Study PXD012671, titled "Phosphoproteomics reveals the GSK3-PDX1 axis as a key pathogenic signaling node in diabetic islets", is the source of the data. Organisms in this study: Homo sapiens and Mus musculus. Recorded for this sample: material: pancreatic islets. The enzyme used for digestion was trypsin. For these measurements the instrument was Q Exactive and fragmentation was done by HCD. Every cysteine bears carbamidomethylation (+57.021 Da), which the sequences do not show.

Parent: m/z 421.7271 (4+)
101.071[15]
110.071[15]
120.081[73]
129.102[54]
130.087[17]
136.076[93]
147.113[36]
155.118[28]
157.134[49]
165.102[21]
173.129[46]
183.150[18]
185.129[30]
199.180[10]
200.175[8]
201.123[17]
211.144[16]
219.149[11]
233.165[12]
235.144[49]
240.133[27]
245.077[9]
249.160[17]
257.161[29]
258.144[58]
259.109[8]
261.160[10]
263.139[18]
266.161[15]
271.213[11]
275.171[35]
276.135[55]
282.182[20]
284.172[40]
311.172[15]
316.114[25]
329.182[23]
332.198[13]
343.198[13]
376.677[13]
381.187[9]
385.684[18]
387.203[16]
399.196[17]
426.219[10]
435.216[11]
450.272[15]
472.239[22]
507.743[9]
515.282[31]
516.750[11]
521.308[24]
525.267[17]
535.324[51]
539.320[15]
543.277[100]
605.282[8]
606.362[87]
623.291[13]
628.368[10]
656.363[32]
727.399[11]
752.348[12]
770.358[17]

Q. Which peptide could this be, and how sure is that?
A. EKPLALYVFSHN[Deamidated]HK 99%

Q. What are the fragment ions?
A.
y1 147.113
y2 284.172
y3 399.196
y5 623.291
y6 770.358
y6(2+) 385.684
y7(2+) 435.216
y8(2+) 516.750
b2 258.144
b5 539.320
y1-H2O 129.102
y1-NH3 130.087
y2-H2O 266.161
y3-H2O 381.187
y5-H2O 605.282
y6-H2O 752.348
y6-H2O(2+) 376.677
y8-H2O(2+) 507.743
b2-H2O 240.133
b4-H2O 450.272
b5-H2O 521.308
b5-H2O(2+) 261.160
PLA internal 282.182
imm(H) 110.071
imm(F) 120.081
imm(Y) 136.076

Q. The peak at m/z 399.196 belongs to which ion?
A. You are looking at y3 at m/z 399.196, which corresponds to the last 3 residues (NHK), charge 1+.

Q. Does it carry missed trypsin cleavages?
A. None.

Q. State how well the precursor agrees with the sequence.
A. The error is +0.7 ppm, given a calculated m/z of 421.7268.